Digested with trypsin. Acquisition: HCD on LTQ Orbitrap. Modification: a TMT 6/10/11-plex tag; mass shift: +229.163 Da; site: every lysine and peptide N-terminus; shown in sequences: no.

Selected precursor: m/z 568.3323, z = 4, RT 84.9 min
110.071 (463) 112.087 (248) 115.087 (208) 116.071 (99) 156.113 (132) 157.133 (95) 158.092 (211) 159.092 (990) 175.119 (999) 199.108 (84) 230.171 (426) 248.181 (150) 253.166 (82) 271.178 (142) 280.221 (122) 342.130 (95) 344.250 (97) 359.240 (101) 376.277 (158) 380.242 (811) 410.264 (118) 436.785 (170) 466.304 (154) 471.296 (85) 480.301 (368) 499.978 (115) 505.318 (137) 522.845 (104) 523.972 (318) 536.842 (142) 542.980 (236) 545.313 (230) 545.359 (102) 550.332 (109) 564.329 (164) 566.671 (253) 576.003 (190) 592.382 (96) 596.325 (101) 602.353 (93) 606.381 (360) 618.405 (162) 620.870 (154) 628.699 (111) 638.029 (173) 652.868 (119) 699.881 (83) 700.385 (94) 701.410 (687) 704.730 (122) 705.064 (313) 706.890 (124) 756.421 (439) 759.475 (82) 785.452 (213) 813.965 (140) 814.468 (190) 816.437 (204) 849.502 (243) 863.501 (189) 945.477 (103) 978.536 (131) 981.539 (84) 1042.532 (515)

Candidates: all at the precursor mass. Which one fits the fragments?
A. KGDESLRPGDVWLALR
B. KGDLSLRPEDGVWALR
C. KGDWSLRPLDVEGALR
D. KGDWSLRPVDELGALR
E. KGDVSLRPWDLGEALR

B, i.e. KGDLSLRPEDGVWALR. The matched b and y ions number 6 for A, 21 for B, 11 for C, 7 for D and 11 for E.

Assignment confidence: 99%
Peaks accounted for: 112.087 immonium R-NH3 | 158.092 y_1-NH3 | 159.092 immonium W | 175.119 y_1 | 230.171 whole tag | 271.178 y_2-NH3 | 342.130 int PED | 359.240 y_3 | 380.242 b_3++ | 410.264 b_7+++ | 436.785 b_4++ | 471.296 b_5-H2O++ | 480.301 b_5++ | 523.972 b_10+++ | 536.842 b_6++ | 542.980 b_11+++ | 576.003 b_12+++ | 606.381 b_7-NH3++ | 638.029 b_13+++ | 699.881 y_12++ | 700.385 y_12++ iso1 | 701.410 y_6 | 756.421 y_13++ | 759.475 b_3 | 785.452 b_10++ | 813.965 b_11++ | 814.468 b_11++ iso1 | 816.437 y_7 | 863.501 b_12++ | 945.477 y_8 | 1042.532 y_9